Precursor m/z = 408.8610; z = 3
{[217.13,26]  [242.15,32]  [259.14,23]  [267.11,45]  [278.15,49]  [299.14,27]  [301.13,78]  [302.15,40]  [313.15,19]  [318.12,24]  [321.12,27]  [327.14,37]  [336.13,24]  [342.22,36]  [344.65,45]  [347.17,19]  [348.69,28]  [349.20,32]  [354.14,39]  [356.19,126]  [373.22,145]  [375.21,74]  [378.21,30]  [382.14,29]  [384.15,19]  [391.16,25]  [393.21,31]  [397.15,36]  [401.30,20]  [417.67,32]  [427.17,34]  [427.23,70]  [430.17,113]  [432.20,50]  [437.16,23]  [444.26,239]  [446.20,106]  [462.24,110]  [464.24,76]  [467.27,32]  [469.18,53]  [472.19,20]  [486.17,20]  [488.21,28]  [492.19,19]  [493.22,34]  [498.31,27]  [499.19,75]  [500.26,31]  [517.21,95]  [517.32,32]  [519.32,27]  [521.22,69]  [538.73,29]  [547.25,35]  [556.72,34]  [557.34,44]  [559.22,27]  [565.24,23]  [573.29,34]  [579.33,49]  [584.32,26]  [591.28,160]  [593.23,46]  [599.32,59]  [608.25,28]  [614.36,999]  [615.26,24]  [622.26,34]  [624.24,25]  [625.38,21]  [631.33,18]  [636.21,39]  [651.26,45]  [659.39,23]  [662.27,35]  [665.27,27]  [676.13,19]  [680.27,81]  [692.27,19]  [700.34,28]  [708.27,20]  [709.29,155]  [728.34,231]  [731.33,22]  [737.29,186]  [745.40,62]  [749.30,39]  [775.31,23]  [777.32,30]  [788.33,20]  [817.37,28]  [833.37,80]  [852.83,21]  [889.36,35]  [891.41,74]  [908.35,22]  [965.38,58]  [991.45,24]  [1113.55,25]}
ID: LGYYHESPMK
Certainty: very likely
Modified residues: none
Elemental formula: C56H81N13O16S
Theoretical neutral mass: 1223.5645 Da
Precursor mass error: -2.7 ppm
Intensity explained: 14%
Bond coverage: 6 of 9
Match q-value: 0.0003
Stretches of unproven order: L1-Y3, M9-K10
Marked peaks: 278.15: y2, 375.21: y3, 446.20: y7^2, 462.24: y4, 547.25: y9-18^2, 591.28: y5, 728.34: y6, 891.41: y7
Further peaks fit a co-eluting peptide: AMGLAPTR (2+, m/z 408.72): 373.22: y3, 444.26: y4, 557.34: y5, 614.36: y6

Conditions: Biological source: Flavobacterium johnsoniae. Digest: trypsin. Measured on timsTOF Pro.